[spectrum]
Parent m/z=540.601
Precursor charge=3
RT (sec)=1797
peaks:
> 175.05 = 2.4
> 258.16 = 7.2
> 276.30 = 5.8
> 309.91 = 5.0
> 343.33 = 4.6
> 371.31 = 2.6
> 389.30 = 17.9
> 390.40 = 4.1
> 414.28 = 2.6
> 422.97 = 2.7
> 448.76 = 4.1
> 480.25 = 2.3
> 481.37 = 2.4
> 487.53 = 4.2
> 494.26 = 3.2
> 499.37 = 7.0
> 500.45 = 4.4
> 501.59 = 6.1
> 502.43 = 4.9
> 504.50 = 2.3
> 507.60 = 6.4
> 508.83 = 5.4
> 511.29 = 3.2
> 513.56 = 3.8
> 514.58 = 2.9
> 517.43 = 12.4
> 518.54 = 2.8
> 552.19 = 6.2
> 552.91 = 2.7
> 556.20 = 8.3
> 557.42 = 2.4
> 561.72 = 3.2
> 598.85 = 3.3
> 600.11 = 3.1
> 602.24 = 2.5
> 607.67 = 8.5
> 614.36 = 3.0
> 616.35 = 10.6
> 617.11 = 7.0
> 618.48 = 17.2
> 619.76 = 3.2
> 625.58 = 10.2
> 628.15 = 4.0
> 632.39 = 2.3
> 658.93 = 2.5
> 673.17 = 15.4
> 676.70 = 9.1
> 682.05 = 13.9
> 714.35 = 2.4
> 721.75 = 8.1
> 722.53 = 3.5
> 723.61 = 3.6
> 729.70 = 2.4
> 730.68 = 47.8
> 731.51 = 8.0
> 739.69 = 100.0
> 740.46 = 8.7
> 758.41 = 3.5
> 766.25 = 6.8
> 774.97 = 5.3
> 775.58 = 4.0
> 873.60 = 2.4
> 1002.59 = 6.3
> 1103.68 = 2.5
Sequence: AADIKSGDDETQLTR (prob. 99%)
Elemental formula: C65H110N20O28; Calculated mass: 1618.7798 Da; Cleavages seen: 11 of 14; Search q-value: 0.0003; Source protein: Ornithine carbamoyltransferase (argF, A0A8T5C211); Location: 25-39; Organism: Haloferax volcanii
Marked peaks: 258.16 b3, 276.30 y2, 343.33 a4, 389.30 y3, 390.40 y3 M+1, 481.37 b5-H2O, 517.43 y4, 518.54 y4 M+1, 607.67 b12-H2O(2+), 616.35 b12(2+) or y11-H2O(2+), 618.48 y5, 625.58 y11(2+), 673.17 b13(2+) or y12-H2O(2+), 682.05 y12(2+), 723.61 b14(2+), 730.68 y13-H2O(2+), 739.69 y13(2+), 758.41 b8, 774.97 y14(2+), 873.60 b9, 1002.59 b10

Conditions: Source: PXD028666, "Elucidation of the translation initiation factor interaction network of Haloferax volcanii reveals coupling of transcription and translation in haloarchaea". The material is from Haloferax volcanii. Experimental condition: material: cytoplasmic extract, nickel affinity eluate; extract: His6-tag co-affinity isolation, tryptic digest. Enzyme: trypsin. Tandem mass spectra were obtained on LTQ Orbitrap Velos by means of CID fragmentation. Low-resolution MS/MS; allow 0.5 m/z on fragment masses.